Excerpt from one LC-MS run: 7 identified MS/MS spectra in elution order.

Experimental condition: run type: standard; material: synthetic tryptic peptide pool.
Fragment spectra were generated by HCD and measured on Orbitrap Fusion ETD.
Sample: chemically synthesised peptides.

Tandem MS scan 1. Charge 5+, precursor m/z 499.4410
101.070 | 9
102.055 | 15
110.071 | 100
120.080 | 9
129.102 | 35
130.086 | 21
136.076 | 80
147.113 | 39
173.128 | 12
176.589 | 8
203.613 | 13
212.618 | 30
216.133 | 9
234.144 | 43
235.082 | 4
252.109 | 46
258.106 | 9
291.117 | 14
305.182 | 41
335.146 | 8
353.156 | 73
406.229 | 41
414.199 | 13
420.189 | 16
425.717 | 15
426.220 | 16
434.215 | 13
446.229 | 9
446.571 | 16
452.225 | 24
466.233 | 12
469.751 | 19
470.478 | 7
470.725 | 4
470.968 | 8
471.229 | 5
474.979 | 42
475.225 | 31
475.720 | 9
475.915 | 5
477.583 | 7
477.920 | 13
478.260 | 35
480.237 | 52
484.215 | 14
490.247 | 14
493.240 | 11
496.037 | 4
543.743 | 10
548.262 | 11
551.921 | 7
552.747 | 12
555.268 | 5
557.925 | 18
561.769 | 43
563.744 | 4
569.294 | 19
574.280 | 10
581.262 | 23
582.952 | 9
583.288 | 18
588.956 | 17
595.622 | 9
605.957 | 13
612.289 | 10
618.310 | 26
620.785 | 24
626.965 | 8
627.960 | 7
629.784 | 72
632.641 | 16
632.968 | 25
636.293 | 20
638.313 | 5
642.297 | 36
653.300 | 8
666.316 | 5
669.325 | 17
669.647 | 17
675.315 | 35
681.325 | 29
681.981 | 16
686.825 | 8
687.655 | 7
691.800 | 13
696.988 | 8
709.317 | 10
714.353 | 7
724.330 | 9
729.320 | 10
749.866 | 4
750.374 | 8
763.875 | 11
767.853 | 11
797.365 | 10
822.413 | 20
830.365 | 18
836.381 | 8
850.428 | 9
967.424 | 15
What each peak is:
147.113 y1 +K
234.144 y2 +S
305.182 y3 +A
406.229 y4 +T
203.613 y4 2+
569.294 y5 +Y
729.320 y6 +C[Carbamidomethyl]
830.365 y7 +T
967.424 y8 +H
484.215 y8 2+
552.747 y9 2+ +H
629.784 y11 2+ +PG
420.189 y11 3+
767.853 y13 2+ +YI
836.381 y14 2+ +H
557.925 y14 3+
595.622 y15 3+ +L
638.313 y16 3+ +Q
681.325 y17 3+ +E
714.353 y18 3+ +V
252.109 b2 +HN
353.156 b3 +T
452.225 b4 +V
581.262 b5 +E
709.317 b6 +Q
822.413 b7 +L
480.237 b8 2+ +H
561.769 b9 2+ +Y
618.310 b10 2+ +I
763.875 b13 2+ +PGH
555.268 b14 3+ +H
588.956 b15 3+ +T
642.297 b16 3+ +C[Carbamidomethyl]
129.102 y1-H2O
130.086 y1-NH3
216.133 y2-H2O
543.743 y9-H2O 2+
620.785 y11-H2O 2+
235.082 b2-NH3
335.146 b3-H2O
434.215 b4-H2O
471.229 b8-H2O 2+
686.825 b12-NH3 2+
496.037 precursor-NH3 5+
258.106 internal-EQ
101.070 imm(Q)
102.055 imm(E)
110.071 imm(H)
136.076 imm(Y)
Proposed peptide: HNTVEQLHYIPGHHTC[Carbamidomethyl]YTASK
Match confidence: 0.99
Alternatives: none
Calculated mass: 2492.1655 Da | Share of listed intensity explained: 63%

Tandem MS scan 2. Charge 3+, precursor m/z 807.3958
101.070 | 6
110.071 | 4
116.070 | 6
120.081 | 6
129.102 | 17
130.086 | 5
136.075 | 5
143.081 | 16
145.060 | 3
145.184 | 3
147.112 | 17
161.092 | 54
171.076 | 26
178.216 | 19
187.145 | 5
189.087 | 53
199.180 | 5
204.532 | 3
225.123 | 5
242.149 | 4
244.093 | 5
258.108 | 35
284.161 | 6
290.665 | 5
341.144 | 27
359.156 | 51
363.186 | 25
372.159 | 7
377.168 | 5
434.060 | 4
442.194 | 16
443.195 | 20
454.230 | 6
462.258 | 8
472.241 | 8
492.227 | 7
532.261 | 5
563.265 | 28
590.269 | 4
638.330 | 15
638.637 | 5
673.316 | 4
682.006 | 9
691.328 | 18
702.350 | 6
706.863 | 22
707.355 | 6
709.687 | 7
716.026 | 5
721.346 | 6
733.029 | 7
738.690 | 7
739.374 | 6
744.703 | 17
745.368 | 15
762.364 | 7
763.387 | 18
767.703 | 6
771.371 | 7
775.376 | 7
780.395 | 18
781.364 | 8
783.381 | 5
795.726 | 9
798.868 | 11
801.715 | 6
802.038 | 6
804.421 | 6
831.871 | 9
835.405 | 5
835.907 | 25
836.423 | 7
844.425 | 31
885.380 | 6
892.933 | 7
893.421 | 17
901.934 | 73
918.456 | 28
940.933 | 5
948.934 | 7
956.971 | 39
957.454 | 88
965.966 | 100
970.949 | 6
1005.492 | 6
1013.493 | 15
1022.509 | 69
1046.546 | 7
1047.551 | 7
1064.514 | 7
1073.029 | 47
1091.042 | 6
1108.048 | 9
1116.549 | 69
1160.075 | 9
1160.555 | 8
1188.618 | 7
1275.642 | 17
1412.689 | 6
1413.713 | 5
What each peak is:
147.112 y1 +K
363.186 y3 +SE
492.227 y4 +E
563.265 y5 +A
691.328 y6 +Q
804.421 y7 +L
918.456 y8 +N
1046.546 y9 +K
1188.618 y11 +AA
1275.642 y12 +S
638.330 y12 2+
1412.689 y13 +H
706.863 y13 2+
780.395 y14 2+ +F
844.425 y15 2+ +Q
901.934 y16 2+ +D
965.966 y17 2+ +Q
1022.509 y18 2+ +I
1116.549 y20 2+ +ST
744.703 y20 3+
1160.075 y21 2+ +S
189.087 b2 +TS
377.168 b4 +ST
1073.029 b20 2+
129.102 y1-H2O
130.086 y1-NH3
673.316 y6-H2O
835.405 y15-H2O 2+
835.907 y15-NH3 2+
892.933 y16-H2O 2+
893.421 y16-NH3 2+
956.971 y17-H2O 2+
957.454 y17-NH3 2+
1013.493 y18-H2O 2+
1108.048 y20-NH3 2+
171.076 b2-H2O
258.108 b3-H2O
359.156 b4-H2O
472.241 b5-H2O
1064.514 b20-NH3 2+
161.092 a2
801.715 precursor-NH3 3+
143.081 internal-AA
242.149 internal-IQ
244.093 internal-QD
101.070 imm(Q)
110.071 imm(H)
120.081 imm(F)
707.355 y13 2+ iso1
802.038 precursor-NH3 3+ iso1
1047.551 y9 iso1
1413.713 y13 iso1
Proposed peptide: TSSTIQDQFHSAAKNLQAESEK
Match confidence: 0.99
Alternatives: none
Calculated mass: 2419.1615 Da | Share of listed intensity explained: 76%

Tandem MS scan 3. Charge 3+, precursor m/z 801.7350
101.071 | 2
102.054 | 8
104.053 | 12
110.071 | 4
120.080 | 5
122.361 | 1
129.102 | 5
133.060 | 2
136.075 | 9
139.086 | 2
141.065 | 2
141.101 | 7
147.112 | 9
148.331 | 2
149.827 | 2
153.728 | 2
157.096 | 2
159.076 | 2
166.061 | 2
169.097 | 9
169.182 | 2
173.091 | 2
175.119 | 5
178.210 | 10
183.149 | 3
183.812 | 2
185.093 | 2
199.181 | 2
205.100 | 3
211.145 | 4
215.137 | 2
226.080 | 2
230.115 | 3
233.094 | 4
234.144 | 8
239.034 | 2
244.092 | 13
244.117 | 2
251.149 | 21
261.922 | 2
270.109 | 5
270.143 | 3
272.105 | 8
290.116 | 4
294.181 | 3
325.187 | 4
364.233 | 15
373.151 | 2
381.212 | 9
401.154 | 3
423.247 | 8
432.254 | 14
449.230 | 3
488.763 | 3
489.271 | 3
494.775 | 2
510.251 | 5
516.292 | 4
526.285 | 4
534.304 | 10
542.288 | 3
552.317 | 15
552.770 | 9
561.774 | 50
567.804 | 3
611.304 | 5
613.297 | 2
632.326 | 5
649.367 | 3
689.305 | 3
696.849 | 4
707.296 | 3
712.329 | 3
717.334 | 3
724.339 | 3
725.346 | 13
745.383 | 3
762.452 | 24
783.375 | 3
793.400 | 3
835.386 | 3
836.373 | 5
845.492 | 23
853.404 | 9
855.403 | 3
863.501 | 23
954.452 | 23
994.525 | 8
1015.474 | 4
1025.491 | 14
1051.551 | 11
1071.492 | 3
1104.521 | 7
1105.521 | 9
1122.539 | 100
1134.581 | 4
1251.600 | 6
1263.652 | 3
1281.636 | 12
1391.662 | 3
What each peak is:
147.112 y1 +K
234.144 y2 +S
381.212 y3 +F
510.251 y4 +E
611.304 y5 +T
725.346 y6 +N
853.404 y7 +Q
954.452 y8 +T
1025.491 y9 +A
1122.539 y10 +P
561.774 y10 2+
1251.600 y11 +E
251.149 b2 +LH
364.233 b3 +L
552.317 b5 +TS
649.367 b6 +P
325.187 b6 2+
762.452 b7 +I
863.501 b8 +T
432.254 b8 2+
994.525 b9 +M
1051.551 b10 +G
526.285 b10 2+
1281.636 b12 +TE
129.102 y1-H2O
835.386 y7-H2O
836.373 y7-NH3
1104.521 y10-H2O
1105.521 y10-NH3
552.770 y10-H2O 2+
1391.662 y13-H2O
534.304 b5-H2O
845.492 b8-H2O
423.247 b8-H2O 2+
488.763 b9-H2O 2+
1134.581 b11-H2O
567.804 b11-H2O 2+
1263.652 b12-H2O
632.326 b12-H2O 2+
141.065 internal-GT-H2O
141.101 internal-PA-CO
157.096 internal-SP-CO
159.076 internal-GT
169.097 internal-PA
173.091 internal-AT
183.149 internal-PI-CO
185.093 internal-SP
205.100 internal-TM-CO
211.145 internal-PI
215.137 internal-LT
230.115 internal-TQ
233.094 internal-TM
270.143 internal-PAT
272.105 internal-TMG-H2O
290.116 internal-TMG
613.297 internal-PATQNT
101.071 imm(Q)
102.054 imm(E)
104.053 imm(M)
110.071 imm(H)
120.080 imm(F)
489.271 b9-H2O 2+ iso1
Proposed peptide: LHLTSPITMGTEPATQNTEFSK
Match confidence: 0.99
Alternatives: none
Calculated mass: 2402.1788 Da | Share of listed intensity explained: 83%

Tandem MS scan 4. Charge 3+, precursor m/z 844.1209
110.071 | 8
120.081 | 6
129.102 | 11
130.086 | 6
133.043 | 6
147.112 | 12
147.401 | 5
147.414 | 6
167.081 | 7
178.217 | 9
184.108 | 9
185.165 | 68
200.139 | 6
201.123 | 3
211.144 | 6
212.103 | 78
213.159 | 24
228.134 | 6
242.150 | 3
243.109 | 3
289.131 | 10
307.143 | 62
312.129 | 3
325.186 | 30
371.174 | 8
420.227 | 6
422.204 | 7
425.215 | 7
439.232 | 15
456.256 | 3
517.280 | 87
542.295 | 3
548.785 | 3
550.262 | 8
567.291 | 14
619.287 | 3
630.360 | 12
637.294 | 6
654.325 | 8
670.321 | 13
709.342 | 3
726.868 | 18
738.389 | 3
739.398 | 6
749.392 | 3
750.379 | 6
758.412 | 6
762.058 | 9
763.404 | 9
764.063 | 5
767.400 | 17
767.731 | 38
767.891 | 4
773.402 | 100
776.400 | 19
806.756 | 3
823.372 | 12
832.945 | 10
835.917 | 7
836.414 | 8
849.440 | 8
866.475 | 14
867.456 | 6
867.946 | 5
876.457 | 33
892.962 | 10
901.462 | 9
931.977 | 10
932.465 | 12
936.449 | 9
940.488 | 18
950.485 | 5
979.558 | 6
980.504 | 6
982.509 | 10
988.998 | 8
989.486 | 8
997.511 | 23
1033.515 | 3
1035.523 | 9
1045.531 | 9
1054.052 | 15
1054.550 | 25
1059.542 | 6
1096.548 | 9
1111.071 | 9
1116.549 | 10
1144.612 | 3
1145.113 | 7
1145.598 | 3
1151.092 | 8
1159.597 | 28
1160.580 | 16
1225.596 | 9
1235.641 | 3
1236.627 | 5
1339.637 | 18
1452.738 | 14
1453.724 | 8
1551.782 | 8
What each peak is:
147.112 y1 +K
307.143 y2 +C[Carbamidomethyl]
420.227 y3 +I
517.280 y4 +P
630.360 y5 +L
758.412 y6 +Q
982.509 y8 +HS
1096.548 y9 +N
548.785 y9 2+
1225.596 y10 +E
1339.637 y11 +N
670.321 y11 2+
1452.738 y12 +I
726.868 y12 2+
1551.782 y13 +V
776.400 y13 2+
832.945 y14 2+ +L
876.457 y15 2+ +S
940.488 y16 2+ +Q
997.511 y17 2+ +N
1054.052 y18 2+ +L
1111.071 y19 2+ +N
1159.597 y20 2+ +P
773.402 y20 3+
213.159 b2 +IV
866.475 b8
979.558 b9 +L
129.102 y1-H2O
130.086 y1-NH3
289.131 y2-H2O
767.400 y13-H2O 2+
767.891 y13-NH3 2+
867.456 y15-H2O 2+
867.946 y15-NH3 2+
931.977 y16-NH3 2+
988.998 y17-NH3 2+
1045.531 y18-NH3 2+
1151.092 y20-NH3 2+
849.440 b8-NH3
185.165 a2
184.108 internal-PN-CO
200.139 internal-NL-CO
201.123 internal-SL
211.144 internal-LP
212.103 internal-PN
228.134 internal-NL
242.150 internal-QL
243.109 internal-NQ
325.186 internal-PNL
371.174 internal-PIC[Carbamidomethyl]
439.232 internal-PNLN
567.291 internal-PNLNQ
654.325 internal-PNLNQS
110.071 imm(H)
133.043 imm(C(cam))
932.465 y16-NH3 2+ iso1
989.486 y17-NH3 2+ iso1
1054.550 y18 2+ iso1
1453.724 y12 iso1
Proposed peptide: IVPNLNQSLVINENHSQLPIC[Carbamidomethyl]K
Match confidence: 0.99
Alternatives: none
Calculated mass: 2529.3373 Da | Share of listed intensity explained: 78%

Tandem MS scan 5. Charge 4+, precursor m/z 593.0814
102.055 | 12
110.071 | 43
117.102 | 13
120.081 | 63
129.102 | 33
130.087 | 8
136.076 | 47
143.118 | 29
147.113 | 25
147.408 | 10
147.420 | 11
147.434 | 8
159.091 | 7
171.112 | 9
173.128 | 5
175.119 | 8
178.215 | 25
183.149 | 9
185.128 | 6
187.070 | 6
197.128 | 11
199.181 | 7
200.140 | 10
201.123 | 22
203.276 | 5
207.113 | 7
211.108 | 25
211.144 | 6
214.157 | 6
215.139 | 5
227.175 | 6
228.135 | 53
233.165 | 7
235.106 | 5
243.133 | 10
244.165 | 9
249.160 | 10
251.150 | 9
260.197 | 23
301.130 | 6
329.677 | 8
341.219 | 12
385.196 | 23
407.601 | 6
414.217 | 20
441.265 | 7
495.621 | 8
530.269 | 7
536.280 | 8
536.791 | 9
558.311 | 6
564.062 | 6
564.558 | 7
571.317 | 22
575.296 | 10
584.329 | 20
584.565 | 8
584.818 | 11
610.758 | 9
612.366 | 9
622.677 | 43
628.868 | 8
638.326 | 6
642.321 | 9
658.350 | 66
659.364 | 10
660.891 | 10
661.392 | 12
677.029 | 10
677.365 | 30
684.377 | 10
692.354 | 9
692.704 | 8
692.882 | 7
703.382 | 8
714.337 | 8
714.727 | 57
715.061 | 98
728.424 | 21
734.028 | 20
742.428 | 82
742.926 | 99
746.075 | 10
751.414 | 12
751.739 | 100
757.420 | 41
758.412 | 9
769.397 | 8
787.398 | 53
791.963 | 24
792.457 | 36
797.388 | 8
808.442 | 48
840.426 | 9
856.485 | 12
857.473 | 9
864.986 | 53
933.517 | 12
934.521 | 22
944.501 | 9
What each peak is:
147.113 y1 +K
260.197 y2 +L
571.317 y5 +SSH
658.350 y6 +S
329.677 y6 2+
787.398 y7 +E
808.442 y14 2+
864.986 y15 2+ +L
933.517 y16 2+ +H
622.677 y16 3+
677.029 y17 3+ +Y
714.727 y18 3+ +L
757.420 y19 3+ +Q
228.135 b2 +VQ
341.219 b3 +L
612.366 b10 2+
660.891 b11 2+ +P
742.428 b12 2+ +Y
791.963 b13 2+ +V
856.485 b14 2+ +E
129.102 y1-H2O
130.087 y1-NH3
769.397 y7-H2O
385.196 y7-H2O 2+
211.108 b2-NH3
934.521 b16-H2O 2+
200.140 a2
173.128 internal-LS-CO
183.149 internal-LP-CO
201.123 internal-LS
211.144 internal-LP
251.150 internal-HL
301.130 internal-YH
414.217 internal-LYH
102.055 imm(E)
110.071 imm(H)
136.076 imm(Y)
659.364 y6 iso1
661.392 b11 2+ iso1
715.061 y18 3+ iso1
742.926 b12 2+ iso1
792.457 b13 2+ iso1
Proposed peptide: VQLYHLSLRLPYVESSSHLK
Match confidence: 0.99
Alternatives: none
Calculated mass: 2368.2903 Da | Share of listed intensity explained: 63%

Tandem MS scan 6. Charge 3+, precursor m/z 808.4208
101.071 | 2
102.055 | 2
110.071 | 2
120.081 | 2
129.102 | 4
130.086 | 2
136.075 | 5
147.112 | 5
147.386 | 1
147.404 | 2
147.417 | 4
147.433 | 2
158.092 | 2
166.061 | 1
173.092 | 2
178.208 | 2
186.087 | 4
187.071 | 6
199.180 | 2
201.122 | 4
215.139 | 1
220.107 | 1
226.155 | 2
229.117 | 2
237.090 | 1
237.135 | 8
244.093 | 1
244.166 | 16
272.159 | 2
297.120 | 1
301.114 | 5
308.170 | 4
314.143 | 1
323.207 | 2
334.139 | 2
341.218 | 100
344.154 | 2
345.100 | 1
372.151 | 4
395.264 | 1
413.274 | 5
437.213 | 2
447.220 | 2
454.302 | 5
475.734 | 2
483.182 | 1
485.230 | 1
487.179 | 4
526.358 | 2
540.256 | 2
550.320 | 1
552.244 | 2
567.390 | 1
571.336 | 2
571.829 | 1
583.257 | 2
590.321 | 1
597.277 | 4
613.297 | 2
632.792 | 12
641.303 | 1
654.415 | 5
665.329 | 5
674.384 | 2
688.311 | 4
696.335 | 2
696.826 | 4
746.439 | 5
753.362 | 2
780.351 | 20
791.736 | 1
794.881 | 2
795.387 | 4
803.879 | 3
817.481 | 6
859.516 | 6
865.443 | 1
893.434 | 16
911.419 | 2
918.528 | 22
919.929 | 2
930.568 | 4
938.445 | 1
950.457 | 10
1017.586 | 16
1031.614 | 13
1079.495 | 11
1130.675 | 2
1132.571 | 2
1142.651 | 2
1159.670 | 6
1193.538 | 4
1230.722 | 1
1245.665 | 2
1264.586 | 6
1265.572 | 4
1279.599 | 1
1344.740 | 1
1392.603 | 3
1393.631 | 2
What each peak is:
147.112 y1 +K
244.166 y2 +P
341.218 y3 +P
454.302 y4 +L
567.390 y5 +L
654.415 y6 +S
817.481 y7 +Y
918.528 y8 +T
1031.614 y9 +I
1159.670 y10 +Q
1230.722 y11 +A
1344.740 y12 +N
237.135 b2 +VH
308.170 b3 +A
437.213 b4 +E
552.244 b5 +D
665.329 b6 +L
780.351 b7 +D
893.434 b8 +L
447.220 b8 2+
950.457 b9 +G
475.734 b9 2+
1079.495 b10 +E
540.256 b10 2+
1193.538 b11 +N
597.277 b11 2+
1264.586 b12 +A
632.792 b12 2+
696.826 b13 2+ +Q
753.362 b14 2+ +I
803.879 b15 2+ +T
129.102 y1-H2O
130.086 y1-NH3
226.155 y2-H2O
323.207 y3-H2O
1142.651 y10-NH3
571.336 y10-H2O 2+
571.829 y10-NH3 2+
688.311 b13-NH3 2+
794.881 b15-H2O 2+
795.387 b15-NH3 2+
919.929 b17-H2O 2+
865.443 a8
158.092 internal-NA-CO
186.087 internal-NA
187.071 internal-GE
201.122 internal-SL
215.139 internal-IT
229.117 internal-DL
244.093 internal-EN
301.114 internal-GEN
314.143 internal-NAQ
372.151 internal-GENA
101.071 imm(Q)
102.055 imm(E)
110.071 imm(H)
136.075 imm(Y)
1265.572 b12 iso1
Proposed peptide: VHAEDLDLGENAQITYSLLPPK
Match confidence: 0.99
Alternatives: none
Calculated mass: 2422.2380 Da | Share of listed intensity explained: 79%

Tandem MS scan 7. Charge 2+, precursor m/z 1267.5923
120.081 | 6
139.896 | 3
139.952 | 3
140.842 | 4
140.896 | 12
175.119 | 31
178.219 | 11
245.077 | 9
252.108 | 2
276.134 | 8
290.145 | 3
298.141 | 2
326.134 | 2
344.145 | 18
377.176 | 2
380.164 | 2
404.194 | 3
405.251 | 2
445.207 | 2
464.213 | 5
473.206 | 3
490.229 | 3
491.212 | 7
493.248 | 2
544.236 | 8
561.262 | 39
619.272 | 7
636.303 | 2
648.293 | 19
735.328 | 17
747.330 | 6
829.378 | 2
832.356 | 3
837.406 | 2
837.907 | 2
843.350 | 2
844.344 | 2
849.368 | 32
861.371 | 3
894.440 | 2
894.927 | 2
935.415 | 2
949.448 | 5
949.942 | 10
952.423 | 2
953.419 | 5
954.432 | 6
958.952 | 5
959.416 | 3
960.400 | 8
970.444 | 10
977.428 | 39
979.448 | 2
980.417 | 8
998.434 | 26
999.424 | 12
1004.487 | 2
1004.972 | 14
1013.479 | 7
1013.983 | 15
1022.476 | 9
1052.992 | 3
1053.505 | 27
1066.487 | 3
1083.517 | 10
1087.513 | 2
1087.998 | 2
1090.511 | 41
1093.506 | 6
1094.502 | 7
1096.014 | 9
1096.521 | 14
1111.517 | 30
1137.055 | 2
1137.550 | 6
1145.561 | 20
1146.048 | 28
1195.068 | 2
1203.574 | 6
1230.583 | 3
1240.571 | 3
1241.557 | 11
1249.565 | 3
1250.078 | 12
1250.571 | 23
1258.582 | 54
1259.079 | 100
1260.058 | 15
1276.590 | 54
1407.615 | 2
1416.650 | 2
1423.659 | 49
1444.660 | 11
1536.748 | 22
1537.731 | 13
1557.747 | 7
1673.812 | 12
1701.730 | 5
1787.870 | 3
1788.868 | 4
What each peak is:
175.119 y1 +R
290.145 y2 +D
377.176 y3 +S
464.213 y4 +S
561.262 y5 +P
648.293 y6 +S
735.328 y7 +S
849.368 y8 +N
977.428 y9 +Q
1090.511 y10 +L
1276.590 y11 +W
1423.659 y12 +F
1536.748 y13 +L
1673.812 y14 +H
837.406 y14 2+
1022.476 y17 2+ +QQN
1096.014 y18 2+ +F
1145.561 y19 2+ +V
245.077 b2 +ED
344.145 b3 +V
491.212 b4 +F
619.272 b5 +Q
747.330 b6 +Q
861.371 b7 +N
998.434 b8 +H
1111.517 b9 +L
1258.582 b10 +F
1444.660 b11 +W
1557.747 b12 +L
544.236 y5-NH3
959.416 y9-H2O
960.400 y9-NH3
949.448 y16-H2O 2+
949.942 y16-NH3 2+
1013.479 y17-H2O 2+
1087.513 y18-NH3 2+
326.134 b3-H2O
473.206 b4-H2O
844.344 b7-NH3
980.417 b8-H2O
1093.506 b9-H2O
1240.571 b10-H2O
1241.557 b10-NH3
970.444 a8
1083.517 a9
1230.583 a10
1416.650 a11
1259.079 precursor-NH3 2+
252.108 internal-NH
276.134 internal-FQ
380.164 internal-QNH
404.194 internal-FQQ
490.229 internal-DVFQ
493.248 internal-QNHL
120.081 imm(F)
837.907 y14 2+ iso1
999.424 b8 iso1
1013.983 y17-H2O 2+ iso1
1087.998 y18-NH3 2+ iso1
1094.502 b9-H2O iso1
1096.521 y18 2+ iso1
1146.048 y19 2+ iso1
1537.731 y13 iso1
Proposed peptide: EDVFQQNHLFWLQNSSPSSDR
Match confidence: 0.99
Alternatives: none
Calculated mass: 2533.1622 Da | Share of listed intensity explained: 82%